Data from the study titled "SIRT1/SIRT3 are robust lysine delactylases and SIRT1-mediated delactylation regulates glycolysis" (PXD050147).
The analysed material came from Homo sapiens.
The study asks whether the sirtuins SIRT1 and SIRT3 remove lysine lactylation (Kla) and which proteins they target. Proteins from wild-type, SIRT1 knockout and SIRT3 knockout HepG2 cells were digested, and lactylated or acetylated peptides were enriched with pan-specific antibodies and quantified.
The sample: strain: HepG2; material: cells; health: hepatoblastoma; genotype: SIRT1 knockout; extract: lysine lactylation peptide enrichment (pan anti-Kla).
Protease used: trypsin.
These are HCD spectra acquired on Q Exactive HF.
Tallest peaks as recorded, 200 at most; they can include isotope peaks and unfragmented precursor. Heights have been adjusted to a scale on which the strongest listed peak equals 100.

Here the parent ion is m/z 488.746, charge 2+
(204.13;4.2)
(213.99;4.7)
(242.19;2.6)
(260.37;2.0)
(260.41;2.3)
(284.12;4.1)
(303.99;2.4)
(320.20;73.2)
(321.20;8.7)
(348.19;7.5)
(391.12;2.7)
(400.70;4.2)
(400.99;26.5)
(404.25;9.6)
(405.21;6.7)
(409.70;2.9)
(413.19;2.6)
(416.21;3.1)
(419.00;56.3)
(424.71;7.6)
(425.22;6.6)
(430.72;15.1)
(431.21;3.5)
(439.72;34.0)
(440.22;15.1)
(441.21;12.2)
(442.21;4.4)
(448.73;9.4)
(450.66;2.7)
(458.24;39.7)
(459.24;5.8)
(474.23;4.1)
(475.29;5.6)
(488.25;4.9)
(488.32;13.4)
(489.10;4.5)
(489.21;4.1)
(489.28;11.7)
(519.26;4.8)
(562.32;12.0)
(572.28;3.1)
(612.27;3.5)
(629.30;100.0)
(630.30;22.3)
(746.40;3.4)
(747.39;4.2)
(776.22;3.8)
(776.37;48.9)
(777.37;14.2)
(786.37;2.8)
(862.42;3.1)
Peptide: K[Lactyl]FGNPGER
Reliability: moderate
Precursor neutral mass: 975.477 Da
Assignments: {"284.12": "int. PGE", "320.20": "a2", "321.20": "a2 13C", "348.19": "b2", "405.21": "b3", "440.22": "y4-18", "441.21": "y4-17", "442.21": "y4-17 13C", "458.24": "y4", "459.24": "y4 13C", "519.26": "b4", "572.28": "y5", "612.27": "y6-17", "629.30": "y6", "630.30": "y6 13C", "776.37": "y7", "777.37": "y7 13C"}